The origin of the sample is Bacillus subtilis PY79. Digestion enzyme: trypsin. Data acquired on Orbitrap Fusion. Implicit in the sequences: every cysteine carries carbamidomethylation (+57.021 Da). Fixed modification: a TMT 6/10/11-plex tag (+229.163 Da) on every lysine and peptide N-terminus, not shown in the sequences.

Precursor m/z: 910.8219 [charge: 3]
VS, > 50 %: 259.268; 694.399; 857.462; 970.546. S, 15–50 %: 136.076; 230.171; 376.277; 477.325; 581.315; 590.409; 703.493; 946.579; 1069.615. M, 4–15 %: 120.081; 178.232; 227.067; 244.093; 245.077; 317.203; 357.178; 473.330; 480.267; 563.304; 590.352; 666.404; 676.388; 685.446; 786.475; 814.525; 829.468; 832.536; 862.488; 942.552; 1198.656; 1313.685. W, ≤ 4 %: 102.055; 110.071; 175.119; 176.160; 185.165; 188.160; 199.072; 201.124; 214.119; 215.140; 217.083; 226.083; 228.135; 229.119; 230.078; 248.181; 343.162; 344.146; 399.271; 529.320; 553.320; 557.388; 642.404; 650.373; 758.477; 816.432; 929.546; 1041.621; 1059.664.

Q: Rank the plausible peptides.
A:
1. SYTIYLVEDEDNLNELLTK (secure, 99%)

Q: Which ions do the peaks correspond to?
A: 102.055 (imm(E)) | 136.076 (imm(Y)) | 201.124 (int. VE-CO) | 215.140 (int. TI) | 217.083 (int. ED-CO) | 226.083 (int. NE-H2O) | 227.067 (int. ED-H2O) | 228.135 (int. NL) | 229.119 (int. VE) | 230.078 (int. DN) | 230.171 (tag ion) | 244.093 (int. NE) | 245.077 (int. ED) | 317.203 (b(1)) | 343.162 (int. DNL) | 344.146 (int. VED) | 357.178 (int. LNE) | 376.277 (y(1)) | 477.325 (y(2)) | 480.267 (b(2)) | 553.320 (a(3)) | 563.304 (b(3)-H2O) | 581.315 (b(3)) | 590.409 (y(3)) | 666.404 (a(4)) | 676.388 (b(4)-H2O) | 694.399 (b(4)) | 703.493 (y(4)) | 814.525 (y(5)-H2O) | 829.468 (a(5)) | 832.536 (y(5)) | 857.462 (b(5)) | 929.546 (y(6)-NH3) | 942.552 (a(6)) | 946.579 (y(6)) | 970.546 (b(6)) | 1041.621 (a(7)) | 1059.664 (y(7)) | 1069.615 (b(7)) | 1198.656 (b(8)) | 1313.685 (b(9))

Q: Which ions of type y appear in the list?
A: y1, y2, y3, y4, y5, y6 and y7.

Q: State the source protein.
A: Transcriptional regulatory protein CssR (cssR, O32192), residues 2 to 20.

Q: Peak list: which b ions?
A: b1, b2, b3, b4, b5, b6, b7, b8 and b9.

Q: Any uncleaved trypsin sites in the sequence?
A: No, none.